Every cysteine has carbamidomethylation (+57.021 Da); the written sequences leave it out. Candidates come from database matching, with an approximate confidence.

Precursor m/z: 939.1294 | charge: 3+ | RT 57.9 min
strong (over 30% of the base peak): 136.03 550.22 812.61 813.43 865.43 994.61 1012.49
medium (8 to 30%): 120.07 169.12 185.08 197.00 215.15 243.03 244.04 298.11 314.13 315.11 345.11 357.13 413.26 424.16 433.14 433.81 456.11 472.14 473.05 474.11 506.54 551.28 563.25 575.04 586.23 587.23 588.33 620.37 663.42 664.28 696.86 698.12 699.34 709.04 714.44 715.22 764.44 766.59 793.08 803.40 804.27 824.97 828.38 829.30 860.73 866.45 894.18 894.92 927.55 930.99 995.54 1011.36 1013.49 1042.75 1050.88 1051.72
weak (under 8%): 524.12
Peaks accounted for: imm(F) (120.07), imm(Y) (136.03), y(1) (185.08), a(2) (215.15), b(2) (243.03), y(2) (314.13), b(3) (357.13), y(3) (413.26), b(4) (472.14), y(4) (550.22), y(4) 13C (551.28), y(9)++ (563.25), b(5) (587.23), y(11)++ (620.37), y(5) (663.42), y(13)++ (714.44), y(6) (764.44), y(15)++ (812.61), b(7) (828.38), y(7) (865.43), y(7) 13C (866.45), y(16)++ (894.18), y(18)++ (994.61), b(9)-H2O (1011.36), y(8) (1012.49), y(8) 13C (1013.49)
Best hit: LENDDQINSYPVTSGGLFTTIHVER(+10) [99%]
PTMs: a heavy SILAC label on R25
Molecular formula: C116[13C]6H189N29[15N]4O43
Calculated mass: 2814.3700 Da
Precursor error: -1.3 ppm
Matched intensity: 54%
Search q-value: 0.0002
Source protein: Uncharacterized protein YGR266W (YGR266W, P53326)
Protein positions: 640-664
Organism: Saccharomyces cerevisiae
Neutral mass: 2814.366 Da
Order not fixed by the main ion series: L1-E2, Q6-I7, N8-S9, P11-V12, T13-S14

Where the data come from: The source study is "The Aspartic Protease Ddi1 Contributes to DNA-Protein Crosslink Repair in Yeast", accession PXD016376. The sample derives from Saccharomyces cerevisiae. Conditions of this sample: material: chromatin fraction. The peptides come from proteins digested with trypsin. How were the spectra acquired? On Orbitrap Fusion, using HCD. Fragment masses are of low resolution, good to about 0.5 m/z.